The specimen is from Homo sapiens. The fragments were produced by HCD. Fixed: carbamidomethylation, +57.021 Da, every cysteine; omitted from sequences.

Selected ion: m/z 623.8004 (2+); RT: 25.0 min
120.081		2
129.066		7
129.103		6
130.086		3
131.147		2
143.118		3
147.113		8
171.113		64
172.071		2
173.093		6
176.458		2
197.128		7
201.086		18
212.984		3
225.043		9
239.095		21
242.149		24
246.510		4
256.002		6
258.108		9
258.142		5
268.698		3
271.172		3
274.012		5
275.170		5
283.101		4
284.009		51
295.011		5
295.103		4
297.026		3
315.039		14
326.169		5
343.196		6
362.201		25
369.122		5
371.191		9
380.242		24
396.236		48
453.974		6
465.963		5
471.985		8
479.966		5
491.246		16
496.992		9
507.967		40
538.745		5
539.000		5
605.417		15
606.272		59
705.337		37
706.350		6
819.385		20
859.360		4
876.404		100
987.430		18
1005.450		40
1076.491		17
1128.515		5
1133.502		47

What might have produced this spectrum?
LGAEGNVDESQK
Conf.: 99%

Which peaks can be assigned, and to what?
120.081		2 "?"
129.066		7 "internal GA"
129.103		6 "y1-H2O"
130.086		3 "y1-NH3"
131.147		2 "?"
143.118		3 "a2"
147.113		8 "y1"
171.113		64 "b2"
172.071		2 "internal GN"
173.093		6 "internal AE-CO"
176.458		2 "?"
197.128		7 "?"
201.086		18 "internal AE"
212.984		3 "?"
225.043		9 "?"
239.095		21 "?"
242.149		24 "b3"
246.510		4 "?"
256.002		6 "?"
258.108		9 "internal GAE"
258.142		5 "y2-NH3"
268.698		3 "?"
271.172		3 "?"
274.012		5 "?"
275.170		5 "y2"
283.101		4 "?"
284.009		51 "?"
295.011		5 "?"
295.103		4 "?"
297.026		3 "?"
315.039		14 "?"
326.169		5 "?"
343.196		6 "a4"
362.201		25 "y3"
369.122		5 "?"
371.191		9 "b4"
380.242		24 "?"
396.236		48 "?"
453.974		6 "?"
465.963		5 "?"
471.985		8 "?"
479.966		5 "?"
491.246		16 "y4"
496.992		9 "?"
507.967		40 "?"
538.745		5 "y10++"
539.000		5 "?"
605.417		15 "?"
606.272		59 "y5"
705.337		37 "y6"
706.350		6 "?"
819.385		20 "y7"
859.360		4 "?"
876.404		100 "y8"
987.430		18 "y9-H2O"
1005.450		40 "y9"
1076.491		17 "y10"
1128.515		5 "?"
1133.502		47 "y11"

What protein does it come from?
Putative RNA-binding protein Luc7-like 1 (LUC7L, Q9NQ29), residues 143 to 154.